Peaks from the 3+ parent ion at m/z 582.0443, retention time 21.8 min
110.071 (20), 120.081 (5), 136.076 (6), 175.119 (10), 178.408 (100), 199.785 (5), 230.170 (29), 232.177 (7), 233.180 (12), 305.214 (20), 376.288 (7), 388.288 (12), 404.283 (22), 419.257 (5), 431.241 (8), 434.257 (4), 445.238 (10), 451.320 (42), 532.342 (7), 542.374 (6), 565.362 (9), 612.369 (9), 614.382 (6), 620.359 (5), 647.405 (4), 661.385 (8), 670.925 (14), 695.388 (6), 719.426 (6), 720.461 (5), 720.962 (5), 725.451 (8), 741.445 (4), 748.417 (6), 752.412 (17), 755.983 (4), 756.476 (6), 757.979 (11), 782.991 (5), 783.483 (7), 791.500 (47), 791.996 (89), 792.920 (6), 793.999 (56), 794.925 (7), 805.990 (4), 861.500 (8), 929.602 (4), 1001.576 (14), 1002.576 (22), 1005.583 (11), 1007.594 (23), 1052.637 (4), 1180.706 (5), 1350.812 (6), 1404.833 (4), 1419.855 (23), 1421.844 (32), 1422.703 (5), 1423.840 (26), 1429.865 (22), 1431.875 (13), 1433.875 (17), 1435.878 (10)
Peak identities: y1 (451.320); y4^2 (542.374); y6^2 (670.925); b1 (404.283); b2 (532.342); b3 (661.385); b4 (748.417); b5 (861.500); b6^2 (647.405); a1 (376.288); intact tag (305.214)
Likeliest peptide: [TMTpro]-VQESLK[TMTpro]K[TMTpro] [0.90]
Molecular formula: C60[13C]21H141N13[15N]6O21; Calculated monoisotopic mass: 1743.1076 Da; Mass error: +2.0 ppm; Intensity explained: 15%; Cleavages seen: 6 of 6; Neutral mass: 1743.111 Da

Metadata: The sample under study is from Homo sapiens. Proteolysis: trypsin. The measurements used Orbitrap Fusion Lumos as the mass spectrometer and HCD for fragmentation.